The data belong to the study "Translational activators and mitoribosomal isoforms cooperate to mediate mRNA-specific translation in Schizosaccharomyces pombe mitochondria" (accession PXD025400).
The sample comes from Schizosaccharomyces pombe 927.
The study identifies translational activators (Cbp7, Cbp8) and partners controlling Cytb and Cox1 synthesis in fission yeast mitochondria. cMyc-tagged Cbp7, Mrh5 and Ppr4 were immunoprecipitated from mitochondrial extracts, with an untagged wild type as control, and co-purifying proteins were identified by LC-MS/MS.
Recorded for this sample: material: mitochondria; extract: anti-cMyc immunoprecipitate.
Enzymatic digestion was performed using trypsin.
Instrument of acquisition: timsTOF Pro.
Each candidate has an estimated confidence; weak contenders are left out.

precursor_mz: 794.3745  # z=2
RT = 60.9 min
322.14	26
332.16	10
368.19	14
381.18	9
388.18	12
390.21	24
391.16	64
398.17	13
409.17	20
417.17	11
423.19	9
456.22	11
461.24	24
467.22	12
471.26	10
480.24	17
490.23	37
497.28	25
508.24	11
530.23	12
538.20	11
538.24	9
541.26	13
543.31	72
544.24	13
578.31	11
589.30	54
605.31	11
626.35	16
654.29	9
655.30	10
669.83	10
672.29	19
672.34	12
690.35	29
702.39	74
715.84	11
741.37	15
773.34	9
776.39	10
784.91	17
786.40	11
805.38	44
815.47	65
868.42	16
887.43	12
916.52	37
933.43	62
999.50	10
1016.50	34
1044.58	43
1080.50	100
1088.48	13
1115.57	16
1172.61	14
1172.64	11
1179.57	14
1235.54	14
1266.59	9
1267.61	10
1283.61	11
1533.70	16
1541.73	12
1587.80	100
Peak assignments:
ion	m/z
y5	543.31
y6 +M(ox)	690.35
y7 +D	805.38
y8 +Q	933.43
y8++	467.22
y9 +F	1080.50
y10 +V	1179.57
y11 +S	1266.59
b3 +SAY	322.14
b4 +S	409.17
b5 +V	508.24
b6 +F	655.30
y6-CH4SO	626.35
y6-H2O	672.34
y9-CH4SO	1016.50
y10-CH4SO	1115.57
b4-H2O	391.16
b5-H2O	490.23
a4	381.18
a5	480.24
Match: SAYSVFQDM(ox)PAVEK
Confidence: 99%
PTMs: oxidation on M9
Elemental formula: C70H106N16O24S
Theoretical neutral mass: 1586.7287 Da
Backbone bonds with an ion: 7 of 13
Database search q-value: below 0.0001
Species: Schizosaccharomyces pombe
Observed mass: 1586.734 Da